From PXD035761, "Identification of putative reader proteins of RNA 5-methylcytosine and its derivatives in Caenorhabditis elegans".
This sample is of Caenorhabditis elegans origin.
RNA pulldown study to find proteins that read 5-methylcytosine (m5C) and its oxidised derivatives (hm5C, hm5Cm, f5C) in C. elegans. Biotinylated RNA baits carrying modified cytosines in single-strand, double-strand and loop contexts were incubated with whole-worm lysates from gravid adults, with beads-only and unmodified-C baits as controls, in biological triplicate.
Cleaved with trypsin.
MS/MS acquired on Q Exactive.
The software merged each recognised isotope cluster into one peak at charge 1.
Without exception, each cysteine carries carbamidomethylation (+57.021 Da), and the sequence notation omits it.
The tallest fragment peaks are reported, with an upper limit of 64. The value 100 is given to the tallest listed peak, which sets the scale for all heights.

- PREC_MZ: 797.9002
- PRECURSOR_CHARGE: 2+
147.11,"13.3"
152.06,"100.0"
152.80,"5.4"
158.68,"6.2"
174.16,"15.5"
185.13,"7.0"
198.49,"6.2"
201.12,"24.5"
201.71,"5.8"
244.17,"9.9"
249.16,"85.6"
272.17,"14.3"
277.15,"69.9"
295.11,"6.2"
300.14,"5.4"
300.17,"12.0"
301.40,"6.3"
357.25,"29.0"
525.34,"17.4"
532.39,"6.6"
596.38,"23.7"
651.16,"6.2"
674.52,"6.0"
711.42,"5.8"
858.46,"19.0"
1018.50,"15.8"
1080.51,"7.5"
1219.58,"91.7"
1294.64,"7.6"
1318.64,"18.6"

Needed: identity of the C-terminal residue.
Lysine (K)

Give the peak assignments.
* 147.11 = y1
* 357.25 = y3
* 525.34 = y5
* 596.38 = y6
* 858.46 = y8
* 1018.50 = y9
* 1219.58 = y11
* 1318.64 = y12
* 277.15 = b2
* 249.16 = a2

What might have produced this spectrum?
YLVSNCFDAPAPLK
How sure: 99%